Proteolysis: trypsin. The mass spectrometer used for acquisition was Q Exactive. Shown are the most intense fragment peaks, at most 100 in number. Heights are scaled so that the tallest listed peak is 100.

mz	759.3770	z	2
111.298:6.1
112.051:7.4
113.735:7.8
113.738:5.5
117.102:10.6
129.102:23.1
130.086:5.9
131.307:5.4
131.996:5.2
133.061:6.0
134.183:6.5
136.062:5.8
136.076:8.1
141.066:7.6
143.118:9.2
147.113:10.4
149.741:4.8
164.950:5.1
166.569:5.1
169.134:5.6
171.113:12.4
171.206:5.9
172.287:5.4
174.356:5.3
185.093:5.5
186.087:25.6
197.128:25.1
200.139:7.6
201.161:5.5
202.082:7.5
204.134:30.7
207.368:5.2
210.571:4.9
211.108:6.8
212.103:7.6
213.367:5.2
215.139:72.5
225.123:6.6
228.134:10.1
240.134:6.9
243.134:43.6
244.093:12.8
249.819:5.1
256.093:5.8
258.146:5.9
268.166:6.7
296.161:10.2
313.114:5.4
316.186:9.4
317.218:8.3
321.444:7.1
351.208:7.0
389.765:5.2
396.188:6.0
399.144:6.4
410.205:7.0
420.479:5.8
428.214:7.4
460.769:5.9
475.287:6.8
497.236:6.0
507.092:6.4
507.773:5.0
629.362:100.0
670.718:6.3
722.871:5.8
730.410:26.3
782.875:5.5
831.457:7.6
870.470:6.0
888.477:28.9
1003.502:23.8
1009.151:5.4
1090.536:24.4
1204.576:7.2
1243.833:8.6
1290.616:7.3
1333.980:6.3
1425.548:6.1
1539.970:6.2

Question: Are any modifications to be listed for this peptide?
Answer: None to report.

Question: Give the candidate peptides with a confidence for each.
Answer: ELANSDGTTPGGTLGK
Probability correct: 0.99
Next best: none in contention

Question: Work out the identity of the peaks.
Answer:
ion	m/z
y7+	629.362
a2+	215.139
b2+	243.134
y2+	204.134
y10+	888.477
y8+	730.410
int(AN)	186.087
y12+	1090.536
y11+	1003.502
y1-H2O+	129.102
int(LG)	171.113
y1+	147.113
b3-H2O+	296.161
int(LG-CO)	143.118
y3+	317.218
y9+	831.457
int(PGG)	212.103
int(NS)	202.082
b4+	428.214
y13+	1204.576
b4-H2O+	410.205
y5+	475.287
b2-H2O+	225.123
b5-H2O+	497.236
y10-H2O+	870.470
y1-NH3+	130.086

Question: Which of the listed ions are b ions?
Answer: b2 and b4.

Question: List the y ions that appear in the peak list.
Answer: y1, y2, y3, y5, y7, y8, y9, y10, y11, y12 and y13.

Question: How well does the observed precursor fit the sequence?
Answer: theoretical_mz=759.3757; error=+1.7 ppm.